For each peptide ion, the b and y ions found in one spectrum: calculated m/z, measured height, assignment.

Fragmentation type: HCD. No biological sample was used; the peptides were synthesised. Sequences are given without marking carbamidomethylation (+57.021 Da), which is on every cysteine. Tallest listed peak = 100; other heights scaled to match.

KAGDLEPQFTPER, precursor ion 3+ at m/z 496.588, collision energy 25
175.1190	4	y1+
201.1108	7	y3++
251.6346	6	y4++
307.6609	2	b6++
325.1689	2	y5++
356.1872	3	b7++
372.1878	7	b4+
401.2143	49	y3+
420.2165	9	b8++
437.7245	91	y7++
485.2718	20	b5+
493.7507	4	b9++
502.2620	41	y4+
544.2745	6	b10++
614.3144	100	b6+
649.3304	80	y5+
711.3672	6	b7+
777.3890	10	y6+
839.4258	28	b8+
874.4418	13	y7+
986.4942	5	b9+

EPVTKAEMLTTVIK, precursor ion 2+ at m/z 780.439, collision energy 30
147.1128	100	y1+
227.1026	17	b2+
260.1969	99	y2+
326.1711	14	b3+
359.2653	22	y3+
427.2187	11	b4+
460.3130	18	y4+
561.3607	25	y5+
567.3336	11	y10++
601.3103	8	b11++
617.8574	20	y11++
626.3508	8	b6+
674.4447	14	y6+
755.3934	8	b7+
805.4852	18	y7+
934.5278	26	y8+
1005.5649	71	y9+
1133.6599	17	y10+

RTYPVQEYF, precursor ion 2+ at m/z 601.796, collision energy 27
166.0863	27	y1+
258.1561	2	b2+
259.6397	7	b4++
309.1739	5	b5++
329.1496	24	y2+
373.2032	16	b6++
421.2194	17	b3+
437.7245	16	b7++
458.1922	2	y3+
518.2722	1	b4+
519.2562	2	b8++
586.2507	2	y4+
617.3406	36	b5+
745.3992	35	b6+
782.3719	4	y6+
874.4418	100	b7+
1037.5051	27	b8+

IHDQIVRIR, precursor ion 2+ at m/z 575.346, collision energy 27
175.1190	39	y1+
251.1503	31	b2+
288.2030	8	y2+
366.1772	20	b3+
392.7612	100	y6++
444.3041	4	y3+
450.2747	19	y7++
494.2358	5	b4+
518.8041	47	y8++
607.3198	4	b5+
656.4566	3	y5+
706.3882	3	b6+
784.5152	16	y6+
862.4894	7	b7+
899.5421	23	y7+
975.5734	22	b8+

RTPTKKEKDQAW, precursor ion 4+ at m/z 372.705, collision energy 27
205.0972	47	y1+
258.1561	24	b2+
276.1343	3	y2+
323.8662	8	b8+++
362.2085	25	b9+++
404.8947	13	b10+++
410.8874	4	y10+++
421.2481	12	b7++
428.5737	100	b11+++
456.2565	32	b4+
485.2956	11	b8++
516.7773	4	y8++
542.8091	18	b9++
567.3011	5	y9++
584.3515	25	b5+
606.8384	20	b10++
647.3148	3	y5+

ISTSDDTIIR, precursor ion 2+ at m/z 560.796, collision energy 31
175.1190	11	y1+
201.1234	29	b2+
288.2030	7	y2+
401.2871	6	y3+
410.2140	2	y7++
460.7378	5	y8++
502.3347	21	y4+
504.2538	1	y9++
617.3617	25	y5+
732.3887	35	y6+
819.4207	63	y7+
920.4683	91	y8+
1007.5004	100	y9+